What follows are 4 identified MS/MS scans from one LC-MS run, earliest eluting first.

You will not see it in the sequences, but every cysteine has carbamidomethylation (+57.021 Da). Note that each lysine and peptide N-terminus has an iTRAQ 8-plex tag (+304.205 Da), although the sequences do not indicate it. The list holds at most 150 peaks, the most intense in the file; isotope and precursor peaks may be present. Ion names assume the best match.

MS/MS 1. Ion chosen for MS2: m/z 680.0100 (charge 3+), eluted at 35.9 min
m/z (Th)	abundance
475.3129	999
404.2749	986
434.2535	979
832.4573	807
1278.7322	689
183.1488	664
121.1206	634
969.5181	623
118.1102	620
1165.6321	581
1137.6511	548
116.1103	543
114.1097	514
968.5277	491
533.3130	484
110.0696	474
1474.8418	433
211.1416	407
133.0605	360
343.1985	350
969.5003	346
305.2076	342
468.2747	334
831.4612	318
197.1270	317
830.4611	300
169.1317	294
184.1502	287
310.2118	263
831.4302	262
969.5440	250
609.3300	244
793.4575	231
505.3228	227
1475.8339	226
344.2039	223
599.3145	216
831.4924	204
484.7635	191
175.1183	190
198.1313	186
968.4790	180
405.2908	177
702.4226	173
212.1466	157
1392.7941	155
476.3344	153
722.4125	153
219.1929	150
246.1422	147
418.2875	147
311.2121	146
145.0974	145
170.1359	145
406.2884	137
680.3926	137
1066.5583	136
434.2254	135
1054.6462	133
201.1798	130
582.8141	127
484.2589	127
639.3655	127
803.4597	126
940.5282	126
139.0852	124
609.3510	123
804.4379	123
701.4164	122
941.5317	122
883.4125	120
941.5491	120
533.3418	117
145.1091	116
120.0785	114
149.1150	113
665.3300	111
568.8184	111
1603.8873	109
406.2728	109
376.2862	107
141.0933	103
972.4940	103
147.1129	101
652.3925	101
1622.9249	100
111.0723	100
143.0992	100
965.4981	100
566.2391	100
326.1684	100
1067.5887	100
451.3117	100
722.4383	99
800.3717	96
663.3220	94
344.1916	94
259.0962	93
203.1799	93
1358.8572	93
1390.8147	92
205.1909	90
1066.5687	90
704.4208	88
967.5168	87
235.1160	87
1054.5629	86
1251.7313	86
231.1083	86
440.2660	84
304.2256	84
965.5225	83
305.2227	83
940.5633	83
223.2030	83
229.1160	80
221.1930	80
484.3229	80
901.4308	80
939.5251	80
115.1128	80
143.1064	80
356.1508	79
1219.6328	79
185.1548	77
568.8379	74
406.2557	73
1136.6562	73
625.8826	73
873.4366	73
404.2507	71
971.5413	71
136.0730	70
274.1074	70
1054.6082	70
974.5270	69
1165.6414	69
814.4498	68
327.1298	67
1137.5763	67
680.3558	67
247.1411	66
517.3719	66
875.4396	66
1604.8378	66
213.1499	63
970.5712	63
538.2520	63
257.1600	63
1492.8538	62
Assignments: 121.1206: tag reporter; 118.1102: tag reporter; 116.1103: tag reporter; 114.1097: tag reporter; 468.2747: b1; 609.3300: y5; 793.4575: y7; 599.3145: b2; 175.1183: y1; 722.4125: y6; 1066.5583: y10; 883.4125: b6-H2O; 972.4940: b7; 965.4981: y9; 704.4208: y6-H2O; 901.4308: b6; 115.1128: tag reporter; 873.4366: a6; 136.0730: imm. Y; 1137.5763: y11; 257.1600: y2-NH3
ID: YMSGGTATGDAISFTVR - very likely
Error: -3.1 ppm; Bond coverage: 9 of 16; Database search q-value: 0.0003; Precursor neutral mass: 2037.008 Da

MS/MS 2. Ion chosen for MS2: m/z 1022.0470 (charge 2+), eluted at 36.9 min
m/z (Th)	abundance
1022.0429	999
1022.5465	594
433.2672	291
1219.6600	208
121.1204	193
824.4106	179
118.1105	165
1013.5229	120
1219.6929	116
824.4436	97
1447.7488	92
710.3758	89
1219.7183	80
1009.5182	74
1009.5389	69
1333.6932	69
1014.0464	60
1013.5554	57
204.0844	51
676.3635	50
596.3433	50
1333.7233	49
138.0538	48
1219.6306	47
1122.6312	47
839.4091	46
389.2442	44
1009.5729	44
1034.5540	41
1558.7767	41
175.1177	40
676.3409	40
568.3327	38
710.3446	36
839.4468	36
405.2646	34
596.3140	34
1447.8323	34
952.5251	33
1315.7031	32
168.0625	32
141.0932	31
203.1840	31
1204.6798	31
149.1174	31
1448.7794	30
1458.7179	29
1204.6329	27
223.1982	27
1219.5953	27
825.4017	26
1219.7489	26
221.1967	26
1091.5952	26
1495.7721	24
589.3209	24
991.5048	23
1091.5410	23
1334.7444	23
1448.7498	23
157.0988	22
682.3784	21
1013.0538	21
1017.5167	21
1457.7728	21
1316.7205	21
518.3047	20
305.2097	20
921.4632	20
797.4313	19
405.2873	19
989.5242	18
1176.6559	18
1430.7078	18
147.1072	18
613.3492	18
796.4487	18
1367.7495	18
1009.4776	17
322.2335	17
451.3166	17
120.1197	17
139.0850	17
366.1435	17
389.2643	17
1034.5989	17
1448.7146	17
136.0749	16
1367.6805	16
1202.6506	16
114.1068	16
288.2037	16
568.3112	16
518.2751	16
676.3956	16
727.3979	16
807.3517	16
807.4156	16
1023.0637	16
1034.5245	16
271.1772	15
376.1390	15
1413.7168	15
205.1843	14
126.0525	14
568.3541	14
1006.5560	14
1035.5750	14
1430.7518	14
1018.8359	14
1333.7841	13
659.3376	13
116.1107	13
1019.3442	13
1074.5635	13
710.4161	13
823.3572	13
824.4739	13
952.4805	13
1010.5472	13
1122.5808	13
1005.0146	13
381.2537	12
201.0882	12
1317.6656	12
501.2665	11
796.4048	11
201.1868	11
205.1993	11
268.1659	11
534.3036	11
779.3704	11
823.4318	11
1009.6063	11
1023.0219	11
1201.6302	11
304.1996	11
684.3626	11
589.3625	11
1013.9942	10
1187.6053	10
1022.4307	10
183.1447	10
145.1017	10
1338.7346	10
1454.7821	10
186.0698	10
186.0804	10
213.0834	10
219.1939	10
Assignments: 1022.0429: precursor²⁺; 1022.5465: precursor²⁺ 13C; 433.2672: b1; 1219.6600: y11; 121.1204: tag reporter; 824.4106: b4; 118.1105: tag reporter; 1013.5229: precursor-NH3²⁺; 1447.7488: y13; 710.3758: b3; 1009.5389: y9; 676.3635: y6; 596.3433: b2; 1333.7233: y12; 1122.6312: y10; 839.4091: y7; 389.2442: y3; 1034.5540: b6; 175.1177: y1; 568.3327: a2; 952.5251: y8; 1315.7031: y12-H2O; 1204.6798: b8; 1091.5952: b7; 589.3209: y5; 991.5048: y9-H2O; 1448.7498: y13 13C; 682.3784: a3; 1013.0538: precursor-H2O²⁺; 1017.5167: b6-NH3; 305.2097: whole tag; 921.4632: b5; 1430.7078: y13-NH3; 1367.7495: b9; 120.1197: tag reporter; 136.0749: imm. Y; 1202.6506: y11-NH3; 114.1068: tag reporter; 288.2037: y2; 271.1772: y2-NH3; 1006.5560: a6; 659.3376: y6-NH3; 116.1107: tag reporter; 1074.5635: b7-NH3; 1010.5472: y9 13C; 201.0882: int AE; 501.2665: y4-NH3; 268.1659: int PIG; 1454.7821: b10
ID: QYNNPIGLYSAETLR - near certain
Error: +2.7 ppm; Bond coverage: 13 of 14; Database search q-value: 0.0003; Precursor neutral mass: 2042.079 Da

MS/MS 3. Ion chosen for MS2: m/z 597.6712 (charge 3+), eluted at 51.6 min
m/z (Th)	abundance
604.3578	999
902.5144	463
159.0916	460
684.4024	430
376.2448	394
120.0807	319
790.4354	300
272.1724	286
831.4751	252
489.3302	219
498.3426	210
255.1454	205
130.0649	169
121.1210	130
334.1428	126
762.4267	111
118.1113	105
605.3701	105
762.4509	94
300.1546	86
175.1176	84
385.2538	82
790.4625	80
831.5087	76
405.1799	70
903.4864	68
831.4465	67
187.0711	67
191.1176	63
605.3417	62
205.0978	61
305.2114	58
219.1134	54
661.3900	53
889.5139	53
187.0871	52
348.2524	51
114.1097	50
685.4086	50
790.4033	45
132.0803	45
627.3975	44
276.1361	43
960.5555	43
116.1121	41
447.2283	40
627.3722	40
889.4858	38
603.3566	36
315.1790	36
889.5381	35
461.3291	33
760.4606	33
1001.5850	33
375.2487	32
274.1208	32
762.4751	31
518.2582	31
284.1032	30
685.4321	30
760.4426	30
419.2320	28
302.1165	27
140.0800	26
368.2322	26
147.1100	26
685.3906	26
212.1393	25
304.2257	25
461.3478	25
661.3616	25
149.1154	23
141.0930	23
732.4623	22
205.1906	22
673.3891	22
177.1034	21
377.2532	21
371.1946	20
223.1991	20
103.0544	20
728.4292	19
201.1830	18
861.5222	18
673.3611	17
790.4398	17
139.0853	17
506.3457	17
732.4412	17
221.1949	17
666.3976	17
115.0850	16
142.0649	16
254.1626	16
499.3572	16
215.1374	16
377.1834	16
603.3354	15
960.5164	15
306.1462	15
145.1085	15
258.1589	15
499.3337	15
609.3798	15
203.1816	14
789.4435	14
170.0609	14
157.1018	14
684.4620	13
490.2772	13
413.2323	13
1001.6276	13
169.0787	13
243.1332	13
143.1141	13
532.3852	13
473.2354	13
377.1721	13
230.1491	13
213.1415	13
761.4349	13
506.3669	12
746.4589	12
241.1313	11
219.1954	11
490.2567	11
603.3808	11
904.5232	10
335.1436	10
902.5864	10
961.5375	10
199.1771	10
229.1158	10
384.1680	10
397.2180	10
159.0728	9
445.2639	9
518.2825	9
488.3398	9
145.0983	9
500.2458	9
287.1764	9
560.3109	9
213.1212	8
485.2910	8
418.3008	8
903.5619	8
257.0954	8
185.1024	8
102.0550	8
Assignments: 604.3578: b3; 902.5144: y8; 159.0916: imm. W; 684.4024: y6; 376.2448: b1; 272.1724: y2; 831.4751: y7; 489.3302: b2; 498.3426: y4; 255.1454: y2-NH3; 121.1210: tag reporter; 118.1113: tag reporter; 300.1546: int GEI; 175.1176: y1; 385.2538: y3; 405.1799: int AFGE; 187.0711: int GE; 191.1176: int AF-CO; 205.0978: int FG; 305.2114: whole tag; 219.1134: int AF; 889.5139: b5; 348.2524: a1; 114.1097: tag reporter; 685.4086: y6 13C; 276.1361: int AFG; 960.5555: b6; 116.1121: tag reporter; 627.3722: y5; 1001.5850: y9; 368.2322: y3-NH3; 461.3478: a2; 177.1034: int FG-CO; 790.4398: b4; 666.3976: y6-H2O; 254.1626: y2-H2O; 215.1374: int EI-CO; 609.3798: y5-H2O; 243.1332: int EI; 102.0550: imm. E
ID: AIDWVAFGEIIPR - near certain
Error: -6.5 ppm; Bond coverage: 12 of 12; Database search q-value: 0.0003; Precursor neutral mass: 1789.992 Da

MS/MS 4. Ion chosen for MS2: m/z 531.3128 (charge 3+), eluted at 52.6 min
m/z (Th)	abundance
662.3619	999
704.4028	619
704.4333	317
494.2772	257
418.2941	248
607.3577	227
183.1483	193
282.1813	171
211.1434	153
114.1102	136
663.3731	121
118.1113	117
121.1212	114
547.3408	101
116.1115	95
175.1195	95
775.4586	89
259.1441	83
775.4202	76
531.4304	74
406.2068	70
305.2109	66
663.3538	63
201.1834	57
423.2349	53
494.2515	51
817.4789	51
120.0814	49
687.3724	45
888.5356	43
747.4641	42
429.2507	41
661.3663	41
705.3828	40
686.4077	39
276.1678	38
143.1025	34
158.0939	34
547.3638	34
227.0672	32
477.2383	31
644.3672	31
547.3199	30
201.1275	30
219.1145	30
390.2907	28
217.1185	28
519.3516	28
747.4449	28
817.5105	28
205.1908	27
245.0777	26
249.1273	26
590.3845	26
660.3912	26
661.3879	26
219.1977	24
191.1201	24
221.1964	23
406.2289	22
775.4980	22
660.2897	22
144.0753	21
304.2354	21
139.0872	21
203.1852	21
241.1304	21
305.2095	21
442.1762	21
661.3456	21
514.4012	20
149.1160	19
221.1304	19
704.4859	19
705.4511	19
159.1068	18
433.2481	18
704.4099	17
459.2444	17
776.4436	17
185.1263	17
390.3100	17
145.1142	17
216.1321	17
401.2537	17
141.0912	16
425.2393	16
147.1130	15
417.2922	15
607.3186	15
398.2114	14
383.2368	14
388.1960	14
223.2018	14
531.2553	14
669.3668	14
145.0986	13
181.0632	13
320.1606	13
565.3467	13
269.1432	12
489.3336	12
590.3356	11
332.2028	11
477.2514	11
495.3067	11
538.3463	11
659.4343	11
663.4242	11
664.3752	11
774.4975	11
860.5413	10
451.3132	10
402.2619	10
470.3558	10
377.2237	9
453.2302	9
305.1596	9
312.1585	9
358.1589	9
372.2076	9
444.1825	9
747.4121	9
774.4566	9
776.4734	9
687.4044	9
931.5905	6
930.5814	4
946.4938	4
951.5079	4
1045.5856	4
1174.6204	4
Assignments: 662.3619: b3; 494.2772: y4; 418.2941: b1; 607.3577: y5; 183.1483: int LP-CO; 282.1813: int PLA; 211.1434: int LP; 114.1102: tag reporter; 118.1113: tag reporter; 121.1212: tag reporter; 547.3408: b2; 116.1115: tag reporter; 175.1195: y1; 775.4586: b4; 259.1441: y2-NH3; 406.2068: y3-NH3; 305.2109: whole tag; 423.2349: y3; 888.5356: b5; 429.2507: int PLAF; 686.4077: y6-H2O; 276.1678: y2; 158.0939: y1-NH3; 227.0672: int ED-H2O; 219.1145: int AF; 519.3516: a2; 245.0777: int ED; 191.1201: int AF-CO; 433.2481: int LAFT; 704.4099: y6; 320.1606: int AFT; 590.3356: y5-NH3; 477.2514: y4-NH3; 860.5413: a5; 358.1589: int EDI; 930.5814: y8
ID: LEDILPLAFTR - near certain
Error: -7.7 ppm; Bond coverage: 10 of 10; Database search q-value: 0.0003; Precursor neutral mass: 1590.917 Da

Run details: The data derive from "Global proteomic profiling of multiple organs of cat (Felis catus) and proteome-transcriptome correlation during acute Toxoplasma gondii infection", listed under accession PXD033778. Source species: Felis catus. Recorded for this sample: time: 7 days post-infection. The enzyme used for digestion was trypsin. Tandem mass spectra were obtained on TripleTOF 5600.